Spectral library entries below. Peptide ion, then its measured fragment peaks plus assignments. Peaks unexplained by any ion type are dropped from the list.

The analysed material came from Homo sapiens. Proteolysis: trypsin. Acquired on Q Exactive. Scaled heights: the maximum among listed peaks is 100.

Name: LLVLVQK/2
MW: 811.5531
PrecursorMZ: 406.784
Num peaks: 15
101.071 9 Imm-Q
147.111 23 y1
199.181 100 a2
213.161 38 internal-LV
227.174 40 b2
228.133 13 internal-VQ
257.161 21 y2-H2O
258.145 41 y2-NH3
275.171 30 y2
312.229 7 internal-VLV
326.244 12 b3
374.235 33 y3
487.325 31 y4
586.393 59 y5
699.477 23 y6
Certainty: near certain, 99%

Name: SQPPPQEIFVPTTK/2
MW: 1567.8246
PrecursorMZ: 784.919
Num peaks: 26
120.081 3 Imm-F
147.113 5 y1
167.117 3 internal-PP-CO
195.113 6 internal-PP
216.098 20 b2
226.119 4 internal-QP
355.162 3 internal-PQE
428.250 5 y4-H2O
446.262 24 y4
549.265 3 internal-PPPQE
565.301 3 internal-PPQEI
571.812 3 y10-NH3++
580.322 18 y10++
619.844 4 y11-H2O++
628.848 80 y11++
662.354 5 internal-PPPQEI
668.367 5 y12-H2O++
677.375 100 y12++
692.402 4 y6
712.372 4 internal-PPQEIF
714.387 3 internal-PQEIFV
805.483 3 y7
934.534 4 y8
1159.637 19 y10
1256.687 12 y11
1353.743 16 y12
Certainty: near certain, 99%